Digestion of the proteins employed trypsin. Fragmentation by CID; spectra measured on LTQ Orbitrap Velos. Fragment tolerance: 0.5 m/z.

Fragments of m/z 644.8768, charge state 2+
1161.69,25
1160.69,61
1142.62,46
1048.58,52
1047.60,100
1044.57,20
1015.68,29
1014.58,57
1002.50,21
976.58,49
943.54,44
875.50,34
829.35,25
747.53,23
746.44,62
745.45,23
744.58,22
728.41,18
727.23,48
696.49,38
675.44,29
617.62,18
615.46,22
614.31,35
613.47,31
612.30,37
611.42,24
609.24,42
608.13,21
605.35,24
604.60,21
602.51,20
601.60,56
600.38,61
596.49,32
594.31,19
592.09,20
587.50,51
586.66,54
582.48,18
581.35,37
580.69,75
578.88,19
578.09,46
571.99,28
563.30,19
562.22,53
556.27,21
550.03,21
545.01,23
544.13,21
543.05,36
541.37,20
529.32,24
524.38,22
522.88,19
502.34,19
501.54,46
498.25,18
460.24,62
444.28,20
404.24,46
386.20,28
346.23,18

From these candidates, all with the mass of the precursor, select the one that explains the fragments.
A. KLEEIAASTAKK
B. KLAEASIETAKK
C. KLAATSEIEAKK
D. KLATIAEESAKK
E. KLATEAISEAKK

(E)

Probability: 0.99
Ions assigned: 346.23 [y3], 386.20 [a4], 524.38 [y10^2], 562.22 [y5], 563.30 [y5 iso1], 571.99 [b11^2 or y11-H2O^2], 614.31 [b6], 675.44 [y6], 746.44 [y7], 747.53 [y7 iso1], 875.50 [y8], 943.54 [b9], 976.58 [y9], 1014.58 [b10], 1015.68 [b10 iso1], 1047.60 [y10], 1048.58 [y10 iso1], 1142.62 [b11], 1160.69 [y11], 1161.69 [y11 iso1]